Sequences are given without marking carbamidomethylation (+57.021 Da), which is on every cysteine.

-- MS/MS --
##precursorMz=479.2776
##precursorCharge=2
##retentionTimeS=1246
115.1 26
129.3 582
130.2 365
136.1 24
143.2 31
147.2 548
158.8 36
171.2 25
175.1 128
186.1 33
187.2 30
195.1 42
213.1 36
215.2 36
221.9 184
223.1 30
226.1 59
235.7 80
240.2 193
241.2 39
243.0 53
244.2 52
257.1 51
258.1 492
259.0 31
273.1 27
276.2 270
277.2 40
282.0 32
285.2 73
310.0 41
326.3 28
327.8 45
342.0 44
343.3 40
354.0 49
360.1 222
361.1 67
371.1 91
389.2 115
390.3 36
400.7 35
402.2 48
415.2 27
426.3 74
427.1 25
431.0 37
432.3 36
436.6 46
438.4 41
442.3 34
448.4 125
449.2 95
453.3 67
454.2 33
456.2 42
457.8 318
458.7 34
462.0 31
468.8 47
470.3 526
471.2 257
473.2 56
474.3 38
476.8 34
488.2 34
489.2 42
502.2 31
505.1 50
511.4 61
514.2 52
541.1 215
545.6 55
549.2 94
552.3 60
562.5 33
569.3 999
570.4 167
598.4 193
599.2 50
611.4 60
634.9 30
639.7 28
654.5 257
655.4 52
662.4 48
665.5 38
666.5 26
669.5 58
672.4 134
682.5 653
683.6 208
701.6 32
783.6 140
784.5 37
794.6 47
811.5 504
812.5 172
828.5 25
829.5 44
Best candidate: (carb)-GRNVVIEK [high]
Modified residues: carbamylation on the N-terminus; Elemental formula: C40H72N14O13; Mass error: +0.3 ppm; Matched intensity: 41%; Backbone bonds with an ion: 6 of 7; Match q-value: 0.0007; Residues whose order the peaks leave open: G1-R2
Fragment assignments: 147.2 y1 | 235.7 b4^2 or y4-H2O^2 | 240.2 b2-NH3 | 257.1 b2 | 276.2 y2 | 371.1 b3 | 389.2 y3 | 390.3 y3 M+1 | 453.3 b4-NH3 | 470.3 precursor-H2O^2 | 488.2 y4 | 552.3 b5-NH3 | 569.3 b5 | 682.5 b6 | 683.6 b6 M+1 | 811.5 b7 | 812.5 b7 M+1

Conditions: Sample species: Methylorubrum extorquens PA1. Peptides were produced with trypsin as the protease. The peptide ions were fragmented by HCD; the mass spectrometer was Orbitrap Fusion. MS2 resolution: low (0.5 m/z tolerance).